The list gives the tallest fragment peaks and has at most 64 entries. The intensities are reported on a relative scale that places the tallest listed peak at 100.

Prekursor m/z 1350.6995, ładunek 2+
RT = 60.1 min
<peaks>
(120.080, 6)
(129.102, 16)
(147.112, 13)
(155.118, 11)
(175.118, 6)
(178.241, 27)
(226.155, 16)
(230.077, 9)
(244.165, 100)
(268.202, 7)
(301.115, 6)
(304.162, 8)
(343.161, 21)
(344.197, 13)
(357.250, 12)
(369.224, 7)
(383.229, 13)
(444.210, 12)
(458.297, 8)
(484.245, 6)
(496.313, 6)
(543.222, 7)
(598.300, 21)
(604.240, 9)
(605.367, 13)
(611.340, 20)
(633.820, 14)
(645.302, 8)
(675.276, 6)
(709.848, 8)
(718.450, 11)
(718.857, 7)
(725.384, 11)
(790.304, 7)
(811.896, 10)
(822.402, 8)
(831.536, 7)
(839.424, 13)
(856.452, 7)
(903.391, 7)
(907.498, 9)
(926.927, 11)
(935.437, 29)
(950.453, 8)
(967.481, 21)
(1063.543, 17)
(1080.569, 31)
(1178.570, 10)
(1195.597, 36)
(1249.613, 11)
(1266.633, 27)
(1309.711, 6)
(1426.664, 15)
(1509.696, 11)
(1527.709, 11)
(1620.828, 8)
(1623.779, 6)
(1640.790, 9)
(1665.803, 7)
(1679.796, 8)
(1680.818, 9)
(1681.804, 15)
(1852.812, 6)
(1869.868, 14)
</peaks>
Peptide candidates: {"[Delta:H(2)C(2)]-KLDLDNNQLDAC[Carbamidomethyl]TINDILFTIPK": "75%"}
Measured neutral mass: 2699.384 Da
Ions assigned:
<peaks>
(120.080, 6) = F immonium
(129.102, 16) = y1-H2O
(147.112, 13) = y1
(155.118, 11) = b1
(175.118, 6) = ?
(178.241, 27) = ?
(226.155, 16) = y2-H2O
(230.077, 9) = internal DN
(244.165, 100) = y2
(268.202, 7) = b2
(301.115, 6) = ?
(304.162, 8) = ?
(343.161, 21) = internal LDN
(344.197, 13) = ?
(357.250, 12) = y3
(369.224, 7) = ?
(383.229, 13) = b3
(444.210, 12) = internal TIND
(458.297, 8) = y4
(484.245, 6) = ?
(496.313, 6) = b4
(543.222, 7) = ?
(598.300, 21) = ?
(604.240, 9) = ?
(605.367, 13) = y5
(611.340, 20) = b5
(633.820, 14) = b11(2+)
(645.302, 8) = ?
(675.276, 6) = ?
(709.848, 8) = ?
(718.450, 11) = y6
(718.857, 7) = ?
(725.384, 11) = b6
(790.304, 7) = ?
(811.896, 10) = b14-H2O(2+)
(822.402, 8) = b7-NH3
(831.536, 7) = y7
(839.424, 13) = b7
(856.452, 7) = ?
(903.391, 7) = ?
(907.498, 9) = ?
(926.927, 11) = b16-NH3(2+)
(935.437, 29) = b16(2+)
(950.453, 8) = b8-NH3
(967.481, 21) = b8
(1063.543, 17) = b9-NH3
(1080.569, 31) = b9
(1178.570, 10) = b10-NH3
(1195.597, 36) = b10
(1249.613, 11) = b11-NH3
(1266.633, 27) = b11
(1309.711, 6) = ?
(1426.664, 15) = b12
(1509.696, 11) = b13-H2O
(1527.709, 11) = b13
(1620.828, 8) = y14
(1623.779, 6) = b14-NH3
(1640.790, 9) = b14
(1665.803, 7) = ?
(1679.796, 8) = ?
(1680.818, 9) = ?
(1681.804, 15) = ?
(1852.812, 6) = ?
(1869.868, 14) = b16
</peaks>

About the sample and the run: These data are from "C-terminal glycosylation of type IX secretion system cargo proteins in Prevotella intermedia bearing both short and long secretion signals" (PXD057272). Organism: Prevotella intermedia ATCC 25611 = DSM 20706. Sample conditions: strain: ATCC 25611; medium: brain-heart infusion and tryptic soy broth with hemin, vitamin K and cysteine; time: 24 h growth. The protease used was trypsin. MS/MS acquired on Orbitrap Fusion Lumos.